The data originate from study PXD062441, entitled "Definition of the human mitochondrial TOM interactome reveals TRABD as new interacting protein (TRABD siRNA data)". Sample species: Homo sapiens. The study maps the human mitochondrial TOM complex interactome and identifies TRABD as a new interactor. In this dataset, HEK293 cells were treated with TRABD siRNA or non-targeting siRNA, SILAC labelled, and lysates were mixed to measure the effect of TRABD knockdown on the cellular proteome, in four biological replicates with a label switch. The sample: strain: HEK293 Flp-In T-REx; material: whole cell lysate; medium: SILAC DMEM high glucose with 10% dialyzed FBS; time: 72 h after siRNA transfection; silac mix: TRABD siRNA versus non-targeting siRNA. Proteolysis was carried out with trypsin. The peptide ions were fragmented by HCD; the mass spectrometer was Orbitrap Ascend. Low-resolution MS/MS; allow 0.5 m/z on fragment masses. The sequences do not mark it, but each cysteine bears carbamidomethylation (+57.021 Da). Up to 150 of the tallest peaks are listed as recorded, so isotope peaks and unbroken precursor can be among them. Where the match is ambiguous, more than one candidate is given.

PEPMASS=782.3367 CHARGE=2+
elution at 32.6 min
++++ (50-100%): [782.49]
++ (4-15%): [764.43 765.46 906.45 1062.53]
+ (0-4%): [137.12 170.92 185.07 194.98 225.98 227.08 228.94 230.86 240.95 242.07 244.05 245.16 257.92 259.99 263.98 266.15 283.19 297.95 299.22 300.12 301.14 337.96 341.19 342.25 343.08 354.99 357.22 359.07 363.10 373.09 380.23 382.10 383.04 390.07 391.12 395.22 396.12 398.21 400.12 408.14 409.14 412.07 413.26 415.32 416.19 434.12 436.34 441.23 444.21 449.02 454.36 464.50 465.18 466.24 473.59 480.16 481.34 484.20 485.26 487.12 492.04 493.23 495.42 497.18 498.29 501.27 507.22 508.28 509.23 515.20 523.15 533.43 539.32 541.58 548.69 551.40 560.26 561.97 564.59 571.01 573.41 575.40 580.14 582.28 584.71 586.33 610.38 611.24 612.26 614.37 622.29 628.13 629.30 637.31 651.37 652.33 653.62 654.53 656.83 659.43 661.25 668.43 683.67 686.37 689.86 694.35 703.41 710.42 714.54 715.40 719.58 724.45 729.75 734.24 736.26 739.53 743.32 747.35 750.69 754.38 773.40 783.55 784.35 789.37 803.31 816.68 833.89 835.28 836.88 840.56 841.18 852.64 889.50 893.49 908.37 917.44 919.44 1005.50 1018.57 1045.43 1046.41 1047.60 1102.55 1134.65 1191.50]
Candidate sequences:
* EENEGVYNGSWGGR[+10.0083] | 0.99
Modified residues: a heavy SILAC label on R14 | Elemental formula: C59[13C]6H92N16[15N]4O25 | From protein: Alpha-aminoadipic semialdehyde dehydrogenase (ALDH7A1, P49419) | Species: Homo sapiens | Neutral mass: 1562.659 Da
What each peak is:
185.07  y1
299.22  y3
373.09  b3
484.20  b4-H2O
612.26  y6-NH3
629.30  y6
743.32  y7
773.40  p-H2O++
803.31  b7-H2O
906.45  y8
1005.50  y9
1062.53  y10
1191.50  y11